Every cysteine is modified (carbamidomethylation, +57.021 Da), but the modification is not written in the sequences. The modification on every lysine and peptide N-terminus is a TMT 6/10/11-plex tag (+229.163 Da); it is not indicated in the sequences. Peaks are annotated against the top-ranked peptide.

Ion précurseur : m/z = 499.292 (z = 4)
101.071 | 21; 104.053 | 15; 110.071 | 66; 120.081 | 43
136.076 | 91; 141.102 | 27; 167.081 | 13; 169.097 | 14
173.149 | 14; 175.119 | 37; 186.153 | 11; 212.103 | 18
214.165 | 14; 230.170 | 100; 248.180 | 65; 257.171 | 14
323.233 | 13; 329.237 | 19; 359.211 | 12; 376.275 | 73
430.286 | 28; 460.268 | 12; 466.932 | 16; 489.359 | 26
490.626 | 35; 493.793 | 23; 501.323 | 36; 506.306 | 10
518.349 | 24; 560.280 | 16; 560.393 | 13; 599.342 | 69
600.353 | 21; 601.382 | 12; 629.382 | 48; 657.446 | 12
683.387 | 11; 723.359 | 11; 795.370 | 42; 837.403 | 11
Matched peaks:
cleaved tag	230.17
y8^2+	599.34
b4	629.38
y1	175.12
b3	501.32
b2	430.29
y6^2+	493.79
Imm-Q	101.07
b1	329.24
y3^2+	323.23
a4	601.38
y10^2+	683.39
Hits:
1. VTAQPAPNPEDLKR - 0.99
PTMs: only the fixed ones | Elemental formula: C82[13C]8H150N22[15N]2O26 | Theoretical neutral mass: 1993.1362 Da | Cleavages seen: 8 of 13 | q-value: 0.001 | From protein: Alpha-2-macroglobulin (A2M, Q7SIH1) | Protein positions: 1254-1267 | Measured neutral mass: 1993.139 Da | Cleavage: one end was not made by the enzyme | Order not fixed by the main ion series: P5-A6, P7-N8, P9-D11, L12-K13

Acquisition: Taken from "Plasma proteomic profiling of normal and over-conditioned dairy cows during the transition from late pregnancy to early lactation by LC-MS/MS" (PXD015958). Organism: Bos taurus. Recorded for this sample: strain: Holstein; material: blood plasma. Proteins were proteolysed with trypsin. These spectra were measured on Q Exactive Plus.